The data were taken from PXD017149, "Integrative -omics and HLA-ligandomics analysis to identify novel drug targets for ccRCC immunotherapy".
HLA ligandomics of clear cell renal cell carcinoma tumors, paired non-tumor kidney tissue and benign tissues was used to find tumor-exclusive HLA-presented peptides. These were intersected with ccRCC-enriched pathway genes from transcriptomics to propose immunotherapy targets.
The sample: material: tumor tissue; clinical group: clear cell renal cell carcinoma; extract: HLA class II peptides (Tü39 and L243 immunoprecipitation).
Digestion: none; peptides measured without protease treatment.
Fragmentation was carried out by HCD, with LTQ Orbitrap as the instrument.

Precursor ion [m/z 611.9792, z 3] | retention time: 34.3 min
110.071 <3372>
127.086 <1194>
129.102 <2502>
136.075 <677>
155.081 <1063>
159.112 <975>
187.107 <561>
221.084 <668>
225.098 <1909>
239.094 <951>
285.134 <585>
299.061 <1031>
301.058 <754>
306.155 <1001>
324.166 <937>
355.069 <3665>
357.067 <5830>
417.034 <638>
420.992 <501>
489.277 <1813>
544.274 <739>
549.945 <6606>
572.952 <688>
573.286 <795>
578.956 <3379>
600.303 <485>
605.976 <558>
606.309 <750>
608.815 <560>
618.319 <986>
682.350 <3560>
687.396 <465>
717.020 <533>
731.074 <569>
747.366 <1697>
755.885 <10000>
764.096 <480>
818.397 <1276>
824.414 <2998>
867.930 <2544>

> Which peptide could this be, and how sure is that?
VSHFFRELAEEKREG (prob. 99%)

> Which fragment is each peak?
110.07: imm(H) | 159.11: a2 | 187.11: b2 | 225.10: internal-SH | 285.13: internal-HF | 306.16: b3-18 | 324.17: b3 | 489.28: y4 | 549.95: y13(3+) | 578.96: y14(3+) | 605.98: precursor-18(3+) | 606.31: precursor-17(3+) | 618.32: y5 | 682.35: y11(2+) | 747.37: y6 | 755.89: y12(2+) | 818.40: y7 | 824.41: y13(2+) | 867.93: y14(2+)